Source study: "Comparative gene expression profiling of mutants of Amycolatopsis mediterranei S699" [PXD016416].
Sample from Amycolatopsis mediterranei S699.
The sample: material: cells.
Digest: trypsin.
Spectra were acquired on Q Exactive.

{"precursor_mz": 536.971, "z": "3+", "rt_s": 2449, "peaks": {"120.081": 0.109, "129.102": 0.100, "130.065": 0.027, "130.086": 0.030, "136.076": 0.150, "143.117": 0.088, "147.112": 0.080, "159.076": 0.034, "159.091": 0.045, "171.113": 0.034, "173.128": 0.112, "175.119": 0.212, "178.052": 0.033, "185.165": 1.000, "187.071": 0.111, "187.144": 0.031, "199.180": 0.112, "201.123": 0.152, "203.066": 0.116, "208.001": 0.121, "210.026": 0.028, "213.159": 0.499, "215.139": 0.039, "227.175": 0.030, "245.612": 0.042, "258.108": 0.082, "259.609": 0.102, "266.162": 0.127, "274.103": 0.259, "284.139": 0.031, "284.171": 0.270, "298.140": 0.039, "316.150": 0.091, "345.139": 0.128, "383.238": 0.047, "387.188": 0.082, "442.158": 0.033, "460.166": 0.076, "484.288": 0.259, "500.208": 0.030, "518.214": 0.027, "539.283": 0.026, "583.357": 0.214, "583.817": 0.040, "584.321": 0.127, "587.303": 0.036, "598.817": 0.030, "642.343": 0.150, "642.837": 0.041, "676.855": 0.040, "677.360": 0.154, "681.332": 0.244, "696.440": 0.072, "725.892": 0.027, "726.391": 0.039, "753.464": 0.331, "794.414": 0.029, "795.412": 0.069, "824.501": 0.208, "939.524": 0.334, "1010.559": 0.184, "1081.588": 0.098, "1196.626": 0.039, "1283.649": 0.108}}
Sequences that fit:
  VLISDAADAGLVTVHK, probability 99%
PTMs: none
Chemical formula: C71H121N19O23
Matched intensity: 72%
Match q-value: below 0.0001
Annotation:
m/z 147.112: y1 +K
m/z 284.171: y2 +H
m/z 383.238: y3 +V
m/z 484.288: y4 +T
m/z 583.357: y5 +V
m/z 696.440: y6 +L
m/z 753.464: y7 +G
m/z 824.501: y8 +A
m/z 939.524: y9 +D
m/z 1010.559: y10 +A
m/z 1081.588: y11 +A
m/z 1196.626: y12 +D
m/z 598.817: y12^2+
m/z 1283.649: y13 +S
m/z 213.159: b2 +VL
m/z 129.102: y1-H2O
m/z 130.086: y1-NH3
m/z 266.162: y2-H2O
m/z 185.165: a2
m/z 143.117: int GL-CO
m/z 159.076: int DA-CO
m/z 171.113: int GL
m/z 173.128: int IS-CO
m/z 187.071: int DA
m/z 199.180: int LI-CO
m/z 201.123: int IS
m/z 203.066: int SD
m/z 227.175: int LI
m/z 258.108: int DAA
m/z 274.103: int SDA
m/z 298.140: int ISD-H2O
m/z 316.150: int ISD
m/z 345.139: int SDAA
m/z 387.188: int ISDA